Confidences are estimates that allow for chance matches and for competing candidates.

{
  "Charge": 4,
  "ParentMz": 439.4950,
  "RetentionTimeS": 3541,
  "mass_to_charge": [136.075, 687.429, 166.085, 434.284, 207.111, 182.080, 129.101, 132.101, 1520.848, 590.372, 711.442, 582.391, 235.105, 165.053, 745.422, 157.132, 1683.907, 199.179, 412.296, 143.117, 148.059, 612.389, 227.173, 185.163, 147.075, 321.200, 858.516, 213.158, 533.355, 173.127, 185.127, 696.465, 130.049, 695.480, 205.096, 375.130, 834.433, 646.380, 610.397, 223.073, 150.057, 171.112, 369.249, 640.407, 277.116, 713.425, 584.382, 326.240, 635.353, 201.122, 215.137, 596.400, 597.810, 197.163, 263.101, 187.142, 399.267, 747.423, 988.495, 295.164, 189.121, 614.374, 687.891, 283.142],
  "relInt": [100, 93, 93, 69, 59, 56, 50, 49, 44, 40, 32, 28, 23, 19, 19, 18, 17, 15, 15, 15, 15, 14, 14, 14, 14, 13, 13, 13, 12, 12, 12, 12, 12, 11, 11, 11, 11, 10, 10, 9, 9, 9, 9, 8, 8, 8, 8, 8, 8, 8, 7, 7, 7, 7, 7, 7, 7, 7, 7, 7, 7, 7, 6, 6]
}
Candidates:
1. AYFDEKKSVPGVLRF-(amid) (prob. 0.99)
Modifications: amidation on the C-terminus; Chemical formula: C83H127N21O21; Precursor error: -0.4 ppm; Bond coverage: 7 of 14; Protein match: FMRFamide-like neuropeptide 18 (flp-18, Q9N4V0); Position in protein: 97-111; Protein's organism: Caenorhabditis elegans; Precursor neutral mass: 1753.951 Da; Order not shown by the fragments: F3-V9, R14-F15
Ions assigned:
321.200 → y2
434.284 → y3
533.355 → y4
590.372 → y5
687.429 → y6
1520.848 → y13
1683.907 → y14
235.105 → b2
207.111 → a2
136.075 → Y immonium

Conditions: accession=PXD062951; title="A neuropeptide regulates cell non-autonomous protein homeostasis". In terms of species, the sample is from Caenorhabditis elegans. The study asks how activating the endoplasmic reticulum unfolded protein response in glia signals to peripheral tissues in C. elegans, and which neuropeptides are involved. Endogenous neuropeptides were profiled in day 2 adult worms from different strains, with ten replicates per strain, alongside genetic screens that pointed to FLP-17. Frozen worm pellets homogenized in 90:9:1 methanol/water/acetic acid, sonicated, delipidated with hexane, size-exclusion filtered (>700 Da) and C18 desalted; peptidomics on a Q Exactive. Conditions of this sample: material: whole worms (adult hermaphrodites); time: day 2 of adulthood; medium: liquid culture with E. coli OP50; extract: methanol/water/acetic acid peptide extract, delipidated, size-excluded, C18 desalted. Measurement was carried out with no protease digestion. Data were collected on Q Exactive.